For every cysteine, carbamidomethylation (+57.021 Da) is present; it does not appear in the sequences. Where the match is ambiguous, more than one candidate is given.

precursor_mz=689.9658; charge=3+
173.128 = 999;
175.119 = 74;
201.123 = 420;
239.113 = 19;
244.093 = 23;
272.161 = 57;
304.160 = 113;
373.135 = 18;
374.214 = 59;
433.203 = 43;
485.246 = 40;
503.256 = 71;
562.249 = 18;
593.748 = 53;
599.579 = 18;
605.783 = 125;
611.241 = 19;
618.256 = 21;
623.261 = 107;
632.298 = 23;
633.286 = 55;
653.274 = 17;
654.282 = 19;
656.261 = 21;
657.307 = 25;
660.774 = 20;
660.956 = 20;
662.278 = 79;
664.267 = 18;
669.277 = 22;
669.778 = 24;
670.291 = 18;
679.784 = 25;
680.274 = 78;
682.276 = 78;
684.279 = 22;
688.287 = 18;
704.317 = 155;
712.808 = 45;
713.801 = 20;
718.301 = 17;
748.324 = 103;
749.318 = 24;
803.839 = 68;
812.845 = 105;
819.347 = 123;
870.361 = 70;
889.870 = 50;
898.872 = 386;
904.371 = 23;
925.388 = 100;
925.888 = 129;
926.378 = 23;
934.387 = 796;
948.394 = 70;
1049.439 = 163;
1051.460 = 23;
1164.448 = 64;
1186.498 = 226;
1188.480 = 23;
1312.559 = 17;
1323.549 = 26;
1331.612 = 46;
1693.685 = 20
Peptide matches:
#1 SLAGDEATHHTEDAAEEER - 99%
Elemental formula: C82H126N26O37
Monoisotopic mass: 2066.8777 Da
Error: -1.0 ppm
Cleavages seen: 18 of 18
Order not shown by the fragments: none
Matched peaks: 173.128 -> a2 | 175.119 -> y1 | 201.123 -> b2 | 239.113 -> int(TH) | 244.093 -> int(AGD) | 272.161 -> b3 | 304.160 -> y2 | 373.135 -> int(AGDE) | 433.203 -> y3 | 562.249 -> y4 | 593.748 -> y10^2+ | 599.579 -> y16^3+ | 623.261 -> y17^3+ | 633.286 -> y5 | 653.274 -> y11-H2O^2+ | 660.956 -> y18^3+ | 662.278 -> y11^2+ | 684.279 -> p-NH3^3+ | 704.317 -> y6 | 712.808 -> y12^2+ | 718.301 -> b14^2+ | 748.324 -> y13^2+ | 803.839 -> y14-H2O^2+ | 812.845 -> y14^2+ | 819.347 -> y7 | 870.361 -> y15^2+ | 889.870 -> y16-H2O^2+ | 898.872 -> y16^2+ | 925.388 -> y17-H2O^2+ | 925.888 -> y17-NH3^2+ | 934.387 -> y17^2+ | 948.394 -> y8 | 1049.439 -> y9 | 1186.498 -> y10 | 1323.549 -> y11

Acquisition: Sample source (organism): Homo sapiens. Conditions of this sample: material: peripheral blood mononuclear cell nuclear extract; treatment: none (nuclear proteome); extract: nuclear extract, FASP digest; method: label-free, SAX fractionation; fraction: SAX pH 4. Precursor fragmentation: HCD.